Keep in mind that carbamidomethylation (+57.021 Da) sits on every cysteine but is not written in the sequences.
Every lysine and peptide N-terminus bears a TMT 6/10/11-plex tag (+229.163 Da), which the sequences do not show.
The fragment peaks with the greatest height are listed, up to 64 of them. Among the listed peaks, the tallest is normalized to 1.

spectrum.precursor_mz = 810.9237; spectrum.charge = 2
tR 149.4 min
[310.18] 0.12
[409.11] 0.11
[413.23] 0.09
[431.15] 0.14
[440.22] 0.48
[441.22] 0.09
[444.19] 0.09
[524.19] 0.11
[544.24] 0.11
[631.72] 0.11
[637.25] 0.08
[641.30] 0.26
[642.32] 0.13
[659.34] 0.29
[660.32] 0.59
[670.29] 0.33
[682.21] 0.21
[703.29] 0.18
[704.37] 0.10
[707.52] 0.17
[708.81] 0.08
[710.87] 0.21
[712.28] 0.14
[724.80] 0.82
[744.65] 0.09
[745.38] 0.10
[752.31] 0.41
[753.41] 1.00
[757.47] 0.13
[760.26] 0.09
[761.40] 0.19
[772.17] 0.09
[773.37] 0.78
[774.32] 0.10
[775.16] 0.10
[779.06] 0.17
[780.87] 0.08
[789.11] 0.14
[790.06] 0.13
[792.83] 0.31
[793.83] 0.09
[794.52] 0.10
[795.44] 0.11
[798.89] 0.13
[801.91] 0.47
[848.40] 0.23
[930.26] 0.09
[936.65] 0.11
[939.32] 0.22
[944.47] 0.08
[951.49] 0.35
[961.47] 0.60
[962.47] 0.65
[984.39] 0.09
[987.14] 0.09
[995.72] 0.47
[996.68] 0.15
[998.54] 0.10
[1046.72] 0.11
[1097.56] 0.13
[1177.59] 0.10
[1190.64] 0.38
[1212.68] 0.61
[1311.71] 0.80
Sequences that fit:
1. VDTDIPQVDVHGP (prob. 99%)
PTMs: only the fixed ones
Monoisotopic mass: 1619.8358 Da
Precursor mass error: -1.8 ppm
Intensity explained: 46%
Cleavages seen: 9 of 12
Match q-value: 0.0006
Protein match: AHNAK nucleoprotein (Ahnak, A0ABK0LFP9)
Protein positions: 763-775
Precursor neutral mass: 1619.833 Da
Cleavage: one end was not made by the enzyme
Fragment matches: b12++ (753.41), b11++ (724.80), b10 (1311.71), b5 (773.37), b9 (1212.68), y9 (961.47), b4 (660.32), precursor-H2O++ (801.91), y8 (848.40), b8 (1097.56), y3 (310.18), y4 (409.11), y5 (524.19), b5 isotope (774.32), a5 (745.38), y11 (1177.59), b7 (998.54), b2 (444.19), y9-NH3 (944.47)

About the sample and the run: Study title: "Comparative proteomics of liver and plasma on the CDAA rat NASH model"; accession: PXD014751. Derived from Rattus norvegicus. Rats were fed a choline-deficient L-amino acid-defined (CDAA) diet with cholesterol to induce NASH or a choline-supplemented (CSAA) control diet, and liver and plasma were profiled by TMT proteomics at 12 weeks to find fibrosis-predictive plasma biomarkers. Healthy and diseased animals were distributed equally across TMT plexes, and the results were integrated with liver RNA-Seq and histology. Experimental condition: strain: Han Wistar (RjHan:WI); time: 12 weeks on diet; diet: CDAA and CSAA animals mixed in one TMT plex. The enzyme used for digestion was trypsin. MS instrument: Orbitrap Fusion Lumos | fragmentation: CID. Fragment masses are of low resolution, good to about 0.5 m/z.